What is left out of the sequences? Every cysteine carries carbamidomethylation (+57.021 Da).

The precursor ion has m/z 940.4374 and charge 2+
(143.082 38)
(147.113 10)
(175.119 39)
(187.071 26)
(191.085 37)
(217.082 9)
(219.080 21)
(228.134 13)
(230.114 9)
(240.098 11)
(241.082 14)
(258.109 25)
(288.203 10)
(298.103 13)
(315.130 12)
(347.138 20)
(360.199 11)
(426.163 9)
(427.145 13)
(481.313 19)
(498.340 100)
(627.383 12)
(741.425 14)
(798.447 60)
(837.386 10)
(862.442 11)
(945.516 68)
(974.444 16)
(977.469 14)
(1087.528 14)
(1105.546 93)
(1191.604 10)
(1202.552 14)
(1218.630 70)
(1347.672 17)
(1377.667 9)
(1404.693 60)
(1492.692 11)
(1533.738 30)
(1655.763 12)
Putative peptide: SMQEGELCFGNEPLLR
Certainty: 0.99
Modifications: only the fixed ones; Formula: C79H126N22O27S2; Calculated mass: 1878.8604 Da; Explained intensity: 76%; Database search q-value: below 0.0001
Fragment annotation:
175.119: y1
288.203: y2
498.340: y4
627.383: y5
741.425: y6
798.447: y7
945.516: y8
1105.546: y9
1218.630: y10
1347.672: y11
1404.693: y12
1533.738: y13
219.080: b2
347.138: b3
481.313: y4-NH3
1087.528: y9-H2O
191.085: a2
187.071: EG internal
230.114: QE-CO internal
240.098: QE-H2O internal
258.109: QE internal
315.130: QEG internal

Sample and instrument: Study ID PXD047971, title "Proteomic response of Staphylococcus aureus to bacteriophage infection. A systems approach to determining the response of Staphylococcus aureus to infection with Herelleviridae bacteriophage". Material from Staphylococcus aureus was analysed. The sample: strain: SA191REV (sequence type 239); material: cells; medium: LB. Digestion of the proteins employed trypsin. The instrument in this experiment was Q Exactive HF.